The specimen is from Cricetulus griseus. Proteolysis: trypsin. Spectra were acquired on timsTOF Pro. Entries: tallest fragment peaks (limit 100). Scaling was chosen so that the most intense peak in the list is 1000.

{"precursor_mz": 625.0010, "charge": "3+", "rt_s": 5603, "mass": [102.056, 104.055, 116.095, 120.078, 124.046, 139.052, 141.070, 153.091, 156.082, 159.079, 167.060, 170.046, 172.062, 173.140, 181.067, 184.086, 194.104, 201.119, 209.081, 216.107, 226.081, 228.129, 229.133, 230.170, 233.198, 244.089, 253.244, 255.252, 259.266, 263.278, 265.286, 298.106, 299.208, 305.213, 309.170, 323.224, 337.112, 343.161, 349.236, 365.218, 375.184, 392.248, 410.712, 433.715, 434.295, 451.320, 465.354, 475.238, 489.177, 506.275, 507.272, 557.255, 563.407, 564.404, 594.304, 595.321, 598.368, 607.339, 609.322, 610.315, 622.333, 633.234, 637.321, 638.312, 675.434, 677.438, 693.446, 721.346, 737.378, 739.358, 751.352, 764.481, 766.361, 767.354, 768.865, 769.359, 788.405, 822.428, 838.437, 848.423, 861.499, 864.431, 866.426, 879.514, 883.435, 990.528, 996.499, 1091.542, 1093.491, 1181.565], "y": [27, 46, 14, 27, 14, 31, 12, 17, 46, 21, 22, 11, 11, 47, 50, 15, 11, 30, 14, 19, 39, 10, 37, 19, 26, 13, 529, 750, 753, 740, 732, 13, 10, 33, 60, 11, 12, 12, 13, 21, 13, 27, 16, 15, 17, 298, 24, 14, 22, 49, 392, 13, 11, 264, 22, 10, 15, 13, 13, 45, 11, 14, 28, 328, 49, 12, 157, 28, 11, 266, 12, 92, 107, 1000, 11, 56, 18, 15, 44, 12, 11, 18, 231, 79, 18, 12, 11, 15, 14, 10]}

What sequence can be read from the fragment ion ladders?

Precursor at m/z 625.0010 and 3+, hence neutral mass 1871.981 Da.

Stepping through the y ions from the C-terminus, beginning from water plus a proton (19.018):
y1 451.320: +432.302 = K(+304.21)
y2 564.404: +113.084 = L/I
y3 693.446: +129.042 = E
y4 764.481: +71.035 = A
y5 879.514: +115.033 = D
What remains between the final y ion and the whole peptide (MH+)? 993.47 = a gap that this step does not resolve

b-ion ladder, read starting at the N-terminus, from a single proton (1.007):
b1 392.248: +391.241 = S with the terminal +304.21
b2 507.272: +115.024 = D
b3 638.312: +131.040 = M
b4 767.354: +129.042 = E
b5 866.426: +99.072 = V

Given the precursor mass, the b ion at 866.426 and the y ion at 879.514 break bonds that are 128.06 apart: Q

Peptide matched to the spectrum: [TMTpro]-SDMEVQDAELK[TMTpro], computed mass 1871.980 Da. Caveat: nothing in these steps tells L from I.

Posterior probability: 99%
Peak identities:
767.354 → b_4
507.272 → b_2
638.312 → b_3
451.320 → y_1
739.358 → a_4
564.404 → y_2
866.426 → b_5
693.446 → y_3
764.481 → y_4
879.514 → y_5
675.434 → y_3-H2O
104.055 → M immonium
610.315 → a_3
305.213 → intact tag
392.248 → b_1
102.056 → E immonium
434.295 → y_1-NH3
848.423 → b_5-H2O
343.161 → internal VQD
990.528 → y_6-NH3
861.499 → y_5-H2O